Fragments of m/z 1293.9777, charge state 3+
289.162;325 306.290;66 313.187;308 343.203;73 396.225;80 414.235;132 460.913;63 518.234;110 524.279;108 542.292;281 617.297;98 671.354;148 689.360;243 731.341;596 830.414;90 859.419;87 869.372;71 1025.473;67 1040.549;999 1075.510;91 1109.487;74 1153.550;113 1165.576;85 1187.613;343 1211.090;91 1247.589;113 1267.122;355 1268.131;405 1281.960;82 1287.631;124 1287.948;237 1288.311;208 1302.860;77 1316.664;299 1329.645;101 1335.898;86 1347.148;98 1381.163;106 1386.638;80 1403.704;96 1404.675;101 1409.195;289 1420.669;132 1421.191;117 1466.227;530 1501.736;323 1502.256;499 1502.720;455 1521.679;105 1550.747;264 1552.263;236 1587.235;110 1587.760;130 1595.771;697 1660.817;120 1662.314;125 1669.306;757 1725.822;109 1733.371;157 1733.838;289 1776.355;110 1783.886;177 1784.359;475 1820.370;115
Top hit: AGIATQFSTANGQVNLRGPGTSAEFSEFPLVNVNDNR via the M+1 peak
Match confidence: probable
Not ruled out: n/a
Mods: none
Molecular formula: C167H260N50O57
Monoisotopic mass: 3877.8983 Da
Protein's organism: Homo sapiens
Neutral mass: 3878.911 Da (M+1 peak)
Identified fragments:
- 289.162: y2
- 518.234: y4
- 617.297: y5
- 731.341: y6
- 830.414: y7
- 1040.549: y9
- 1187.613: y10
- 1316.664: y11
- 1403.704: y12
- 1550.747: y13
- 1075.510: y20^2
- 1153.550: y21^2
- 1267.122: y23^2
- 1409.195: y26^2
- 1466.227: y27^2
- 1501.736: y28^2
- 1552.263: y29^2
- 1595.771: y30^2
- 1669.306: y31^2
- 1783.886: y33^2
- 313.187: b4
- 414.235: b5
- 542.292: b6
- 689.360: b7
- 1247.589: b13
- 1733.838: y15-NH3
- 1660.817: y31-NH3^2
- 396.225: b5-H2O
- 524.279: b6-H2O
- 671.354: b7-H2O
- 859.419: b9-H2O
- 1329.645: b14-NH3
- 1287.631: precursor-H2O^3
- 1287.948: precursor-NH3^3

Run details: Sample species: Homo sapiens. Experimental condition: strain: U2OS; treatment: hydroxyurea; time: 2 h; extract: His10-SUMO-2 conjugate purification (denaturing). Proteins were subjected to digestion with trypsin. The fragments were produced by HCD.